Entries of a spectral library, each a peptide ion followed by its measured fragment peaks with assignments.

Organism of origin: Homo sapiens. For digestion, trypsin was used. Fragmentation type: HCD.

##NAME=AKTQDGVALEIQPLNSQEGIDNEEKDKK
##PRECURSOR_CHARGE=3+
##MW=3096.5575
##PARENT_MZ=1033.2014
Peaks
101.072;55(immonium Q)  129.103;1000(y1-H2O)
147.114;122(y1)  200.141;613(b2)
230.115;156(int. TQ)  242.151;125(int. IQ)
275.210;544(y2)  282.183;68
301.189;159(b3)  325.188;132(int. PLN)
390.236;120(y3)  412.219;45(b4-NH3)
429.248;53(b4)  470.267;51
501.233;117(int. NEEK)  507.774;49
518.335;143(y4)  544.277;514(b5)
588.303;148(y10 2+)  599.859;227
605.882;73  609.869;67
610.371;68  682.358;70(b7-H2O)
685.354;45  700.368;318(b7)
760.871;152  771.401;166(b8)
817.895;70  833.443;60(b16 2+)
849.405;64  884.492;271(b9)
890.465;266(y7)  891.457;178
913.441;103(y16-H2O 2+)  913.954;193(y16-NH3 2+)
914.444;157  922.462;848(y16 2+)
954.466;68  962.481;45
967.152;115  977.484;108(y17-H2O 2+)
977.985;210(y17-NH3 2+)  986.988;133
990.514;98(b19 2+)  1005.490;178(y8)
1009.846;46  1010.528;128
1013.532;440(b10)  1015.518;51
1021.852;101  1027.189;177(prec-H2O 3+)
1027.531;706(prec-NH3 3+)  1028.841;58
1029.492;123  1029.759;63
1043.034;113(y18 2+)  1044.019;65
1099.040;45(y19-NH3 2+)  1107.559;228(y19 2+)
1109.048;60  1126.607;293(b11)
1156.069;46  1164.080;125(y20 2+)
1164.594;297  1165.580;127
1175.604;250(y10)  1191.606;62
1199.623;303(y21 2+)  1200.114;545(y21 2+ isotope)
1236.654;53(b12-H2O)  1237.659;63(b12-NH3)
1238.647;51  1254.674;509(b12)
1269.631;65  1277.674;309(y23 2+)
1278.159;463  1304.634;120(y11)
1305.634;147(y11 isotope)  1327.176;66
1335.173;240(y24 2+)  1391.182;185
1399.187;71(y25 2+)  1399.679;154(y25 2+ isotope)
1412.183;138(b26 2+)  1413.208;257
1415.674;51(y12-NH3)  1441.229;70(y26-NH3 2+)
1441.712;198  1449.740;297(y26 2+)
1464.799;64(b14)  1476.737;49
1519.709;162(y13)  1520.715;170(y13 isotope)
1633.768;156(y14)  1634.765;197(y14 isotope)
1746.829;65  1843.911;320(y16)
1845.898;151  1846.876;68
//
How sure: near certain, 99%